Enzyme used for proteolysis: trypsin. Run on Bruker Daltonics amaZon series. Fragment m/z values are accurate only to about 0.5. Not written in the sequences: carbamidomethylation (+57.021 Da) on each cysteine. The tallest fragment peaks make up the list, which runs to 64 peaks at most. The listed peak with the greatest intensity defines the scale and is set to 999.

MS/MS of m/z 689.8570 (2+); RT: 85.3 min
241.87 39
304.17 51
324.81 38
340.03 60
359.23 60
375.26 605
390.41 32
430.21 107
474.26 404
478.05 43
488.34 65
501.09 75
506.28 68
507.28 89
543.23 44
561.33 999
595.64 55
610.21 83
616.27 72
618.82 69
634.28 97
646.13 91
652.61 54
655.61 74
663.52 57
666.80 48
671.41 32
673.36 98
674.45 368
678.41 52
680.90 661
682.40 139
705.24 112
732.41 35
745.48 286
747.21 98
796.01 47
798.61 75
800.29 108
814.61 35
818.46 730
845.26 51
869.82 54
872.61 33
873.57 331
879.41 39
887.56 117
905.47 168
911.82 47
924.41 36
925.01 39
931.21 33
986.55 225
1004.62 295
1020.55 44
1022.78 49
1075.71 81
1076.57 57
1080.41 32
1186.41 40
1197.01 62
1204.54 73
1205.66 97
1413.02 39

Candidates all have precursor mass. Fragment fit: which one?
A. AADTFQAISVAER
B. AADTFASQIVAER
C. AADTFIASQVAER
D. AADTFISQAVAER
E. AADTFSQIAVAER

Option A, AADTFQAISVAER.

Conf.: confident
Fragment assignments: y2 304.17 | b4 359.23 | y3 375.26 | y4 474.26 | b5-18 488.34 | b5 506.28 | y5 561.33 | b6-18 616.27 | y11^2+ 618.82 | b6 634.28 | y6 674.45 | prec-18^2+ 680.90 | b7 705.24 | y7 745.48 | b8 818.46 | y8 873.57 | b9-18 887.56 | b9 905.47 | b10-18 986.55 | b10 1004.62 | y9 1020.55 | b11 1075.71 | b11 isotope 1076.57 | b12 1204.54